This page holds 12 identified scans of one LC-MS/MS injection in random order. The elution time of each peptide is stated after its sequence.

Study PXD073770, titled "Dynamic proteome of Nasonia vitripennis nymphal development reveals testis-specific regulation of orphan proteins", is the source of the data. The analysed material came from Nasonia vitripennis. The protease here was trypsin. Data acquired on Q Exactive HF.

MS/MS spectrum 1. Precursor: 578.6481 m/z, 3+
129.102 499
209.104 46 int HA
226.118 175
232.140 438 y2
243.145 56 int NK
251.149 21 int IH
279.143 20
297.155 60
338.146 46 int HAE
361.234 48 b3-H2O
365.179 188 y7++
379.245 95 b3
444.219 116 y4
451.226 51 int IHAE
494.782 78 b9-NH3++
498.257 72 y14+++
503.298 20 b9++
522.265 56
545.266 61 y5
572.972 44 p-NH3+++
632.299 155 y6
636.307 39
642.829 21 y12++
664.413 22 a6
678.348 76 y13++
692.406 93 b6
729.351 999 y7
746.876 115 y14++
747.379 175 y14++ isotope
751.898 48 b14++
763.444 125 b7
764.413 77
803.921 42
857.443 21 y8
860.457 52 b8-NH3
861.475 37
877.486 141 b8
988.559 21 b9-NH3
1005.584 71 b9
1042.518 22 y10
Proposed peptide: KIHAEIANKPSTPDGR
Confidence: 99%
RT (min): 16.2

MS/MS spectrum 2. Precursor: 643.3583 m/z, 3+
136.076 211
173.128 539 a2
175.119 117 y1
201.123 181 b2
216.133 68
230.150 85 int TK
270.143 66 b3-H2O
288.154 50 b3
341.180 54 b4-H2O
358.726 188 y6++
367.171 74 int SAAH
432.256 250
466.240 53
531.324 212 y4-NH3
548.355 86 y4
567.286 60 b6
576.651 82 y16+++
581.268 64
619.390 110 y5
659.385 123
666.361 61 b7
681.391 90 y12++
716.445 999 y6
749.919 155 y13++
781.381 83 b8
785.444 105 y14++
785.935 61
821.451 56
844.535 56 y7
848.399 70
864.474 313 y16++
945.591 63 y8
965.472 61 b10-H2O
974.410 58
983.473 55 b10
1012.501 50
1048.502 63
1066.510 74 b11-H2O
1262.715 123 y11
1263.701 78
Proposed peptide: SLSAAHVDTTTKPAIIFR
Confidence: 99%
RT (min): 48.1

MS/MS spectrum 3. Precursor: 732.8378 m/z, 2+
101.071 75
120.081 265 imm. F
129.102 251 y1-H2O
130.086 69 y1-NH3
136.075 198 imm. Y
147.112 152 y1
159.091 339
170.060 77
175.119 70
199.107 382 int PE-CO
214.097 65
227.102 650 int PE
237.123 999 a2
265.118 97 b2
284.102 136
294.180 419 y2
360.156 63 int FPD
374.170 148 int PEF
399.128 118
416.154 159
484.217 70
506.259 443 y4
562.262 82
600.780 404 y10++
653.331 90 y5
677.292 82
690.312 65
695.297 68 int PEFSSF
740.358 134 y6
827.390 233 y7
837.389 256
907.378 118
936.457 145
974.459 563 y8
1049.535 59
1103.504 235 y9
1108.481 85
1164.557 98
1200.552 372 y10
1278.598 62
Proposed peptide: TYPEFSSFPDFK
Confidence: 99%
RT (min): 78.4

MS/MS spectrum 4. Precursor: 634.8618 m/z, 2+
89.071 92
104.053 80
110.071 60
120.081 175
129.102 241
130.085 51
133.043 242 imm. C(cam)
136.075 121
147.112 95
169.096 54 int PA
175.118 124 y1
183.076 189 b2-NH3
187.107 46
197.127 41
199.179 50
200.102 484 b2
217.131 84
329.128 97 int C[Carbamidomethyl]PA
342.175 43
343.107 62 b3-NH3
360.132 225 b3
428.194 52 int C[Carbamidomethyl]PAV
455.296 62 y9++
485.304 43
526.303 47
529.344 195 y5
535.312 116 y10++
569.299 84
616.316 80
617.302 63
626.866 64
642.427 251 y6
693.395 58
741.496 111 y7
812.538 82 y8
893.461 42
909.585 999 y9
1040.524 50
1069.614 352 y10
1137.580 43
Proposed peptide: AQC[Carbamidomethyl]PAVIGLAIR
Confidence: 99%
RT (min): 63.1

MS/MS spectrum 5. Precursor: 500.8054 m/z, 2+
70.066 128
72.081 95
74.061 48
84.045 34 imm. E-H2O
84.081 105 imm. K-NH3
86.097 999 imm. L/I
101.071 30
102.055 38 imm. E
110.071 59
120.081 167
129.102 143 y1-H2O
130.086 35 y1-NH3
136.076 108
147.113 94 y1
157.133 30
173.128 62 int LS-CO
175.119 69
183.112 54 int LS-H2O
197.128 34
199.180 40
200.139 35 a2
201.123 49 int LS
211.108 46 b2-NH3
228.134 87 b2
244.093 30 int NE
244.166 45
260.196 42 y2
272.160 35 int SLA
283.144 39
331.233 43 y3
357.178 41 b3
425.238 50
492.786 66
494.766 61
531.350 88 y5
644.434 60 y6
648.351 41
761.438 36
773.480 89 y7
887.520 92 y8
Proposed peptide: INELSLAIK
Confidence: 99%
RT (min): 57.1

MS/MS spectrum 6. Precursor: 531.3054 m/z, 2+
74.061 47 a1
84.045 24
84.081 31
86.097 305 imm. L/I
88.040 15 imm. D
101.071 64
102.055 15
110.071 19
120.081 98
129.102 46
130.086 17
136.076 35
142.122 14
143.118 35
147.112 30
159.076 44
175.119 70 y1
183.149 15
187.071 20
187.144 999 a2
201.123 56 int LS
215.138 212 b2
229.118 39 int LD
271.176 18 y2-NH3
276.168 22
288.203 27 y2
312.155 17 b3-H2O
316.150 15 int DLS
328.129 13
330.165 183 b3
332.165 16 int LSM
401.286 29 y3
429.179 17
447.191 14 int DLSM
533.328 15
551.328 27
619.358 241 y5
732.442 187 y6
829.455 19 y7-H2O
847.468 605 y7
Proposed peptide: TLDLSMILR
Confidence: 99%
RT (min): 82.6

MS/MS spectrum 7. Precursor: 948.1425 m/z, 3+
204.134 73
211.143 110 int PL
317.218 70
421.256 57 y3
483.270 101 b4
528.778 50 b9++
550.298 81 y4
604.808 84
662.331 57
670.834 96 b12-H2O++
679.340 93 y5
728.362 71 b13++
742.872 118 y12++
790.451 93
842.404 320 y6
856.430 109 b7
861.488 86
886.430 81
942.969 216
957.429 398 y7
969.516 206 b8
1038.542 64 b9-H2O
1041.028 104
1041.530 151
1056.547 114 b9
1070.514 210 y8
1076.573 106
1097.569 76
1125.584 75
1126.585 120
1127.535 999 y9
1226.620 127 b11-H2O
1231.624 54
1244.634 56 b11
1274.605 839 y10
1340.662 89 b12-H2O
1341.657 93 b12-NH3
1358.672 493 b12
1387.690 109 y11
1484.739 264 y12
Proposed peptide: VVFHPEFLSSTNPLFGLDYEEFVR
Confidence: 99%
RT (min): 86.6

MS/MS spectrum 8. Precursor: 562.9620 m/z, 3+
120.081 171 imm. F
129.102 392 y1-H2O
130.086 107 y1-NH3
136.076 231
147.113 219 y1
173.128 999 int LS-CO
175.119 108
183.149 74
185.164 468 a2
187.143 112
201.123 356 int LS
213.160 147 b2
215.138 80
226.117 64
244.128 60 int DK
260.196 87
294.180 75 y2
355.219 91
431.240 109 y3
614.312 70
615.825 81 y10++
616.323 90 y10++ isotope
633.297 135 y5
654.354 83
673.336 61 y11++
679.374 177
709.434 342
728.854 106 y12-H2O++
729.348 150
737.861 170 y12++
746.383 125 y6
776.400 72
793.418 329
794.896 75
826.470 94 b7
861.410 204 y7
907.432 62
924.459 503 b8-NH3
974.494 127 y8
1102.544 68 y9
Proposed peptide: VLEDKQIDLSDHFK
Confidence: 99%
RT (min): 44.6

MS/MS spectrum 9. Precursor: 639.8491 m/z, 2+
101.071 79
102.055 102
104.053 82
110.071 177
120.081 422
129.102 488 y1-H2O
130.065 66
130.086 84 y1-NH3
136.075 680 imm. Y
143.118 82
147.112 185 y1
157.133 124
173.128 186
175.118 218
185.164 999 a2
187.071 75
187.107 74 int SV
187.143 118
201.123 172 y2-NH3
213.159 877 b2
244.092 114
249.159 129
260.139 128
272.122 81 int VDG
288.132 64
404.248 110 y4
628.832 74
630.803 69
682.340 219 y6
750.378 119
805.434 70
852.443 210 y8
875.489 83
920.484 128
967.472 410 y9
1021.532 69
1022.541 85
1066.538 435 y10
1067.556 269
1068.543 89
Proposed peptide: VLVDGIYDSVAK
Confidence: 99%
RT (min): 64.2

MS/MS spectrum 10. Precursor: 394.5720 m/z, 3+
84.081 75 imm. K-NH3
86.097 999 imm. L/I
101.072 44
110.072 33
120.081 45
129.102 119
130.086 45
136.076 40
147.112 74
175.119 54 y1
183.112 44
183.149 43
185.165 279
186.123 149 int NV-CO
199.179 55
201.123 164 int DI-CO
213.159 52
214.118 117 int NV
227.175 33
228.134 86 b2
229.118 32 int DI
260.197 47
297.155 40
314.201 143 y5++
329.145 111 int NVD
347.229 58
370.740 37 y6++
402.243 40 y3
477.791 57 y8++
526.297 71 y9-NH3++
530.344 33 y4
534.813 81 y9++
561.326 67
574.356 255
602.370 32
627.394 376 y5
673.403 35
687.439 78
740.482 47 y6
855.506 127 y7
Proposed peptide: INVDIPKINR
Confidence: 99%
RT (min): 47.5

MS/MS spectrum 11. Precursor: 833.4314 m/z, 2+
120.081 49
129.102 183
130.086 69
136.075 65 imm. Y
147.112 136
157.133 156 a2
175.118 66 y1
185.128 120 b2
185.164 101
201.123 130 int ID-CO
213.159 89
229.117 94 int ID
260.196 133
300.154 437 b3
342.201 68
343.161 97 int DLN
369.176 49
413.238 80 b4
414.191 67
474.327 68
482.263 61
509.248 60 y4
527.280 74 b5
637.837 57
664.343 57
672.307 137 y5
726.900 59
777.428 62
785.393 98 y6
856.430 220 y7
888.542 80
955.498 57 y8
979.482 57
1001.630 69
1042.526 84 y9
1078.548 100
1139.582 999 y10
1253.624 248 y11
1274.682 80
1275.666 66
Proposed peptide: AIDLNPSVAIYYGNR
Confidence: 99%
Likely interfering peptide: IVEANHLSDVITILK (2+), giving y1 147.112, b2 213.159, y2 260.196, b3 342.201, y4 474.327, b6 664.343, b7 777.428, y8 888.542, b9 979.482, b10 1078.548
RT (min): 73.8

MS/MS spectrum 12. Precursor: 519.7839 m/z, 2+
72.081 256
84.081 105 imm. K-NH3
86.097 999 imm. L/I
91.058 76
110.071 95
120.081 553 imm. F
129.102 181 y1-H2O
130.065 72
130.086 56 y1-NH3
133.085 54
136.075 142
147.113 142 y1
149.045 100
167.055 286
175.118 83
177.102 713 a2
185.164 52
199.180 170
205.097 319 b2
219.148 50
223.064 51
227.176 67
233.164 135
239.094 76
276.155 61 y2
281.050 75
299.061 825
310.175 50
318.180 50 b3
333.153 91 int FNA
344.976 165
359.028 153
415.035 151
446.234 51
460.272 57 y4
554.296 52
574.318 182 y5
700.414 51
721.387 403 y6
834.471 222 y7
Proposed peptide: GFLFNALEK
Confidence: 99%
RT (min): 73.9